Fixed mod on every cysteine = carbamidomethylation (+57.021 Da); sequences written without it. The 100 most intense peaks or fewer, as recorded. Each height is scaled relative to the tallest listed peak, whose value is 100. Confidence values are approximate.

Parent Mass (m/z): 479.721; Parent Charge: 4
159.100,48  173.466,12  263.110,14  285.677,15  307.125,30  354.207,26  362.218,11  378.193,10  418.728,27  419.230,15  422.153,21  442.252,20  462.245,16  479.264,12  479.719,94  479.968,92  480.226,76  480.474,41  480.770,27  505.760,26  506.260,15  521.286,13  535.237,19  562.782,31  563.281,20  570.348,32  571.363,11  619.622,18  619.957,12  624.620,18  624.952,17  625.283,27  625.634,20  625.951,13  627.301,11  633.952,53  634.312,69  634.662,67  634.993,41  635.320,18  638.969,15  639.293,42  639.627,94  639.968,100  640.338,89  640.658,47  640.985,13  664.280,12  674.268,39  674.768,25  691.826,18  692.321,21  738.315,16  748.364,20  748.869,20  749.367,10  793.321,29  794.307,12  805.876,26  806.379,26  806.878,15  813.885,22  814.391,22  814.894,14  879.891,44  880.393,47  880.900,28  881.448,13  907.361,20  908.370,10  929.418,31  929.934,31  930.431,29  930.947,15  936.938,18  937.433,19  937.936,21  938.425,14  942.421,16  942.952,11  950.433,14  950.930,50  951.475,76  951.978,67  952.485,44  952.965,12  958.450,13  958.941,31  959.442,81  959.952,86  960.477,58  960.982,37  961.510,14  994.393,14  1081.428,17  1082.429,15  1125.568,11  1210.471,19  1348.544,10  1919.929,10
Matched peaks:
z1 +R: 159.100
z4 +VPS: 442.252
z5 +K: 570.348
z5^2+: 285.677
z6^2+ +H: 354.207
z7^2+ +E: 418.728
z8^2+ +S: 462.245
z9^2+ +S: 505.760
z10^2+ +N: 562.782
z12^2+ +EE: 691.826
z13^2+ +L: 748.364
z14^2+ +D: 805.876
c3 +SSD: 307.125
c4 +D: 422.153
c5 +L: 535.237
c6 +E: 664.280
c7 +E: 793.321
c8 +N: 907.361
c9 +S: 994.393
c10 +S: 1081.428
c11 +E: 1210.471
c12^2+ +H: 674.268
c13^2+ +K: 738.315
c16^2+ +VPS: 879.891
z10+H: 1125.568
precursor^4+: 479.719
precursor^3+: 639.293
z7^2+ isotope: 419.230
precursor^4+ isotope: 479.968
z9^2+ isotope: 506.260
z10^2+ isotope: 563.281
precursor^3+ isotope: 639.627
c12^2+ isotope: 674.768
z12^2+ isotope: 692.321
z13^2+ isotope: 748.869
z13^2+ 2nd isotope: 749.367
z14^2+ isotope: 806.379
z14^2+ 2nd isotope: 806.878
c16^2+ isotope: 880.393
c16^2+ 2nd isotope: 880.900
c8 isotope: 908.370
c10 isotope: 1082.429
Candidates: {"SSDDLEENSSEHKVPSR": "secure"}
Molecular formula: C76H122N24O34
Calculated mass: 1914.8555 Da
Share of listed intensity explained: 40%
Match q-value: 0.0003
Protein match: Calmin (Clmn, Q8C5W0)
Taxon: Mus musculus
Observed mass: 1914.855 Da

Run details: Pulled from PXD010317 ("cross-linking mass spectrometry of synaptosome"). Sampled organism(s): Mus musculus. Conditions of this sample: run type: fraction series; strain: C57BL/6; material: hippocampus; extract: synaptosome fraction; treatment: DSSO cross-linking; fraction: SCX fraction 17. Digestion enzyme: trypsin. MS/MS on LTQ Orbitrap Elite, fragmentation by ETD.